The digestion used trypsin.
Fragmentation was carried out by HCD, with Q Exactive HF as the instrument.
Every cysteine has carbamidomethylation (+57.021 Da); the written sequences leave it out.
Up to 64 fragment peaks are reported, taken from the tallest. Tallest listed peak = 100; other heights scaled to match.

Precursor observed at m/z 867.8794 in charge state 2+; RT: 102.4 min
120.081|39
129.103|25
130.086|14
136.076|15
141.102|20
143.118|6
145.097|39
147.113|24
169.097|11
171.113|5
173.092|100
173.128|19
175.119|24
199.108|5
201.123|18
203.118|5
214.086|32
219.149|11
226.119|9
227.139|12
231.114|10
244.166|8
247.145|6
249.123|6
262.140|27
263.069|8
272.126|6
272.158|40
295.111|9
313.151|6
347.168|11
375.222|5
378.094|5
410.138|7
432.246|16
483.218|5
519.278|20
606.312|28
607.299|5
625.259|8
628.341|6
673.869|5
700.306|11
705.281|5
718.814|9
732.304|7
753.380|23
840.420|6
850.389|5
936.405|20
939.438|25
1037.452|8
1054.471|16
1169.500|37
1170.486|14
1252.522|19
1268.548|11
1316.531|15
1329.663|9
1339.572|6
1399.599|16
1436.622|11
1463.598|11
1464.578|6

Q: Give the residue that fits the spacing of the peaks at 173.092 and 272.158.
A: The gap equals 99.066 and corresponds to valine (V), which has a residue mass of 99.068.

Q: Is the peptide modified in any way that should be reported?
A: Yes, specifically oxidation on M5.

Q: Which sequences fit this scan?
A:
1. TAVFM[Oxidation]DDGEFSSGLDK (confidence 99%)

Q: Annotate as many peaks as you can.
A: 120.081 F immonium, 129.103 y1-H2O, 130.086 y1-NH3, 143.118 internal AV-CO, 145.097 a2, 147.113 y1, 171.113 internal AV, 173.092 b2, 219.149 internal VF-CO, 244.166 a3, 247.145 internal VF, 262.140 y2, 263.069 internal M[Oxidation]D, 272.158 b3, 295.111 internal FM[Oxidation], 375.222 y3, 378.094 internal M[Oxidation]DD, 410.138 internal FM[Oxidation]D, 432.246 y4, 519.278 y5, 606.312 y6, 700.306 y13-CH4SO^2+, 732.304 y13^2+, 753.380 y7, 939.438 y9, 1037.452 y10-NH3, 1054.471 y10, 1169.500 y11, 1316.531 y12, 1399.599 y13-CH4SO, 1463.598 y13

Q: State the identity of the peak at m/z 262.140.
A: The peak at m/z 262.140 belongs to y2, i.e. the last 2 residues (DK), charge 1+.

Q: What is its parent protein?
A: Cullin-2 (cul-2, Q17390, Caenorhabditis elegans), residues 388 to 403.